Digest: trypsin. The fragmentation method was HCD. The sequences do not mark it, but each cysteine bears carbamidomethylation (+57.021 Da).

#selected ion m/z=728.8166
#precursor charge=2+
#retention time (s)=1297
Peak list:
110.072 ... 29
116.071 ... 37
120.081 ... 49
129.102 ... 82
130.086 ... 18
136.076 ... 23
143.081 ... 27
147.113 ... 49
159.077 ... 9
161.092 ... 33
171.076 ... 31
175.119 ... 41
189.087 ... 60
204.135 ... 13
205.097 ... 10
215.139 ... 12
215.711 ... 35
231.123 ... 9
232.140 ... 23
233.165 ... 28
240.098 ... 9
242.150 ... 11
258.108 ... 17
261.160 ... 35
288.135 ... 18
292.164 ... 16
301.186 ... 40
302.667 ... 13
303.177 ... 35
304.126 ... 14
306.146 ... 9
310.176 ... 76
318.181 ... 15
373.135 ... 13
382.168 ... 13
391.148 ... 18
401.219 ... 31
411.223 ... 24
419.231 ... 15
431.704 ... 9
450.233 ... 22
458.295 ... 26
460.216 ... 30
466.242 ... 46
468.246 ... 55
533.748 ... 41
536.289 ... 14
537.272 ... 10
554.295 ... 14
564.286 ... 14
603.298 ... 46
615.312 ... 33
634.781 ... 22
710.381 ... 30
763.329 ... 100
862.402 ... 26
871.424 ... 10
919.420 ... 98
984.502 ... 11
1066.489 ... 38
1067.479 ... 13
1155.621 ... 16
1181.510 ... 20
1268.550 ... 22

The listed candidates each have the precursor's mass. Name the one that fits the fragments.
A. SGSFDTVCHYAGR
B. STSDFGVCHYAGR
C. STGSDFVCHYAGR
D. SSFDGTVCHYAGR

B, which is STSDFGVCHYAGR. A count of matched b and y ions gives 9 for A, 18 for B, 12 for C and 9 for D.

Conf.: confident, 99%
Peak identities:
175.12,y1
232.14,y2
303.18,y3
466.24,y4
603.30,y5
763.33,y6
382.17,y6²⁺
862.40,y7
431.70,y7²⁺
919.42,y8
460.22,y8²⁺
1066.49,y9
533.75,y9²⁺
1181.51,y10
1268.55,y11
634.78,y11²⁺
189.09,b2
391.15,b4
171.08,b2-H2O
258.11,b3-H2O
373.14,b4-H2O
161.09,a2
205.10,int FG
110.07,H immonium
120.08,F immonium
136.08,Y immonium